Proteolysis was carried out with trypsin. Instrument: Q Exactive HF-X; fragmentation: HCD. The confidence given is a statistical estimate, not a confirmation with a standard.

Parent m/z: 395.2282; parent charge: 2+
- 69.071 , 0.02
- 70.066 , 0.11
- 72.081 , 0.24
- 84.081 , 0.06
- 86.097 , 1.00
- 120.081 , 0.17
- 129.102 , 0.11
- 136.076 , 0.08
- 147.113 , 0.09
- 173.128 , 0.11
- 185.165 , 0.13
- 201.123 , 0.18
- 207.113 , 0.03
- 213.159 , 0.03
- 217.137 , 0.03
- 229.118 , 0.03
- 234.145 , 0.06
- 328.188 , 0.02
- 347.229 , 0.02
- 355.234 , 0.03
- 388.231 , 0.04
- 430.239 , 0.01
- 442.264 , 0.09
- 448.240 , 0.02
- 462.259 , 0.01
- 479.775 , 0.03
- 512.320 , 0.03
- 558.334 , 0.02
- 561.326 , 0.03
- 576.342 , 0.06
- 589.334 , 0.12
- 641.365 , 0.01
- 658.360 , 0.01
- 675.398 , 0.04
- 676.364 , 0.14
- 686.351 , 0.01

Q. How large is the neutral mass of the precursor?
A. Subtract 1.00728 from the m/z and multiply the result by 2: 788.442 Da.

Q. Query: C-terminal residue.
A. R, that is, arginine.

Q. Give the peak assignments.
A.
* 86.097 = immonium L/I
* 120.081 = immonium F
* 173.128 = a2
* 201.123 = b2
* 355.234 = y3
* 442.264 = y4
* 589.334 = y5
* 658.360 = y6-H2O
* 676.364 = y6

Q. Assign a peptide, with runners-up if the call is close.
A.
* LSFSGLR(+10): 98%

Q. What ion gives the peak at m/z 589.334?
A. The peak at m/z 589.334 is assigned to y5, which represents the last 5 residues (FSGLR), charge 1+.